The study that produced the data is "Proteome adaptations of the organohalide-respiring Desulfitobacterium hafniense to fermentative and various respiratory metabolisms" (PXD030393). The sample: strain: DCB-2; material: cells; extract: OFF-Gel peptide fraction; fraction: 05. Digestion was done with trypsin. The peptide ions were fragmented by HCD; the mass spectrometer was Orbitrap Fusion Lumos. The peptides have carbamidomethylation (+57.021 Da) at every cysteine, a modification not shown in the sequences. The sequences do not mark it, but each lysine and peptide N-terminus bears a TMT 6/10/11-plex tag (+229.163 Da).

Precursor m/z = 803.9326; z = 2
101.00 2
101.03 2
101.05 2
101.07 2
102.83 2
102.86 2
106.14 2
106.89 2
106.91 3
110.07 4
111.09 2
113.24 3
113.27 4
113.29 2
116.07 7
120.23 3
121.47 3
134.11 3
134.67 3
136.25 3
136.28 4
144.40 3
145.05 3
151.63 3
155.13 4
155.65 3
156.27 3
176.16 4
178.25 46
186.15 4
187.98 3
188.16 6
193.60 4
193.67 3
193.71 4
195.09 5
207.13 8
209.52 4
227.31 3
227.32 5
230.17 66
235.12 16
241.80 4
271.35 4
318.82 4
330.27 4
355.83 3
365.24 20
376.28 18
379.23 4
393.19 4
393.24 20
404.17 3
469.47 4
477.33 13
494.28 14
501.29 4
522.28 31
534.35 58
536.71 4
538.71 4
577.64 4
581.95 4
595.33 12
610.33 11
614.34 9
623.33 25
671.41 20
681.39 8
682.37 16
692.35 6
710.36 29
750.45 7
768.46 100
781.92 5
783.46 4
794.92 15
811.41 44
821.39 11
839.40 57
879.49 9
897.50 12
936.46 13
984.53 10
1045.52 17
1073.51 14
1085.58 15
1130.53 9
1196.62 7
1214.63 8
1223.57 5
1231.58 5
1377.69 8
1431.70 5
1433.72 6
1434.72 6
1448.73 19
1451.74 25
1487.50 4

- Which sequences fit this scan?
  YETSEPHGTK (confidence 0.99)

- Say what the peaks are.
  110.07 imm H, 195.09 int(HG), 207.13 int(PH-CO), 230.17 cleaved tag, 235.12 int(PH), 365.24 a1, 376.28 y1, 393.19 int(PHGT), 393.24 b1, 477.33 y2, 494.28 a2, 522.28 b2, 534.35 y3, 595.33 a3, 623.33 b3, 671.41 y4, 682.37 a4, 692.35 b4-H2O, 710.36 b4, 750.45 y5-H2O, 768.46 y5, 794.92 parent-H2O²⁺, 811.41 a5, 821.39 b5-H2O, 839.40 b5, 879.49 y6-H2O, 897.50 y6, 936.46 b6, 984.53 y7, 1045.52 a7, 1073.51 b7, 1085.58 y8, 1130.53 b8, 1196.62 y9-H2O, 1214.63 y9, 1231.58 b9

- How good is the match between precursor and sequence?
  The calculated m/z comes out at 803.9275, for an error of +6.4 ppm.

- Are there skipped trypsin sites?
  No missed sites.